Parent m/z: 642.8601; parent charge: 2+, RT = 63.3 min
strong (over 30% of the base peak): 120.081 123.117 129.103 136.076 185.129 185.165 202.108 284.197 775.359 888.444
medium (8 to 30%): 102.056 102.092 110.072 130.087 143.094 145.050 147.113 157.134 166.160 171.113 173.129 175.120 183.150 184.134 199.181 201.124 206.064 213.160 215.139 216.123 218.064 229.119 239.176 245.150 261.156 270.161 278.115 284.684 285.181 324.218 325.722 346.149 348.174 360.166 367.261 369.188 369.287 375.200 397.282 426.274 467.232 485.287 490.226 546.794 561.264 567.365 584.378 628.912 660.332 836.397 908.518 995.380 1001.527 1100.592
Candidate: LAVILDVADNNK (prob. 0.99)
Mods: none; Calculated monoisotopic mass: 1283.7085 Da; Precursor mass error: -2.2 ppm; Share of listed intensity explained: 35%; Source protein: Large ribosomal subunit protein eL14 domain-containing protein (Esi_0118_0023, D7FI71); Residues: 24-35; Taxon: Ectocarpus siliculosus; Observed mass: 1283.706 Da
What each peak is:
| m/z | ion |
|---|---|
| 147.11 | y1 |
| 261.16 | y2 |
| 375.20 | y3 |
| 490.23 | y4 |
| 561.26 | y5 |
| 660.33 | y6 |
| 775.36 | y7 |
| 888.44 | y8 |
| 1001.53 | y9 |
| 1100.59 | y10 |
| 185.13 | b2 |
| 284.20 | b3 |
| 397.28 | b4 |
| 129.10 | y1-H2O |
| 130.09 | y1-NH3 |
| 157.13 | a2 |
| 369.29 | a4 |

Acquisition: Origin (species): Ectocarpus siliculosus. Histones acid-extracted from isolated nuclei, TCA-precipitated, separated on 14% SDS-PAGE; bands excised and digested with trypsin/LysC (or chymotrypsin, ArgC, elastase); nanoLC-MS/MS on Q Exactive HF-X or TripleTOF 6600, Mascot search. The sample: strain: Ec32; material: histones from isolated nuclei; extract: acid-extracted histones, SDS-PAGE gel band, protease digest. enzyme=trypsin. Which instrument and fragmentation? Q Exactive HF-X and HCD.